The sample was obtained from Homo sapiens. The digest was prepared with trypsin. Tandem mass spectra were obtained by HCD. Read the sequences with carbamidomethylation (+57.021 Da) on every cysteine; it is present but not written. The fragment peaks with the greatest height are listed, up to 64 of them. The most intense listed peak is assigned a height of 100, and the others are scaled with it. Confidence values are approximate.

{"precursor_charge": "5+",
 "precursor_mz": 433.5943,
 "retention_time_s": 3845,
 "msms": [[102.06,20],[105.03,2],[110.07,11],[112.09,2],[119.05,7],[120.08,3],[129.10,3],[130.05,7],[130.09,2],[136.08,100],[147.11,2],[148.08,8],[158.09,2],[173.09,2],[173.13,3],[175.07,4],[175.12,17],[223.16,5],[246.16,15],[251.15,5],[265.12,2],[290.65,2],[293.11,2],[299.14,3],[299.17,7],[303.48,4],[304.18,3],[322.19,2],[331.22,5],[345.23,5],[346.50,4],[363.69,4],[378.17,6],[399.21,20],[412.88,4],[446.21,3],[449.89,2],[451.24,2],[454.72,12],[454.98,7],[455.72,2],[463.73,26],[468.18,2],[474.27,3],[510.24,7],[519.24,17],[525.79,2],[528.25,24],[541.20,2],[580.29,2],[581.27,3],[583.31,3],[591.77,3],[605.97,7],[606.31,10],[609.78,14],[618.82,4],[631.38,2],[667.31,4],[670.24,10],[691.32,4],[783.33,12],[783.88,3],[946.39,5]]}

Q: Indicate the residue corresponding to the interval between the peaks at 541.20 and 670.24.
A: The spacing comes out at 129.04. That corresponds to glutamate (E), residue mass 129.04.

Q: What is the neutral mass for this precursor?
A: That works out to 2162.935 Da: (m/z − 1.00728) × 5.

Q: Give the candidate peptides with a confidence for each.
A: DSSHNELYYEEAEHERR
Probability: 99%
Other possibilities: -

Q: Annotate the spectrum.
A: {"175.12": "y1", "331.22": "y2", "299.17": "y4 2+", "363.69": "y5 2+", "399.21": "y6 2+", "463.73": "y7 2+", "528.25": "y8 2+", "609.78": "y9 2+", "691.32": "y10 2+", "541.20": "b5", "670.24": "b6", "783.33": "b7", "946.39": "b8", "158.09": "y1-NH3", "290.65": "y4-NH3 2+", "454.72": "y7-H2O 2+", "519.24": "y8-H2O 2+", "175.07": "a2", "265.12": "internal YE-CO", "293.11": "internal YE", "468.18": "internal SHNE", "102.06": "imm E", "110.07": "imm H", "112.09": "imm R-NH3", "136.08": "imm Y"}

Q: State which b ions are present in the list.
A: b5, b6, b7 and b8.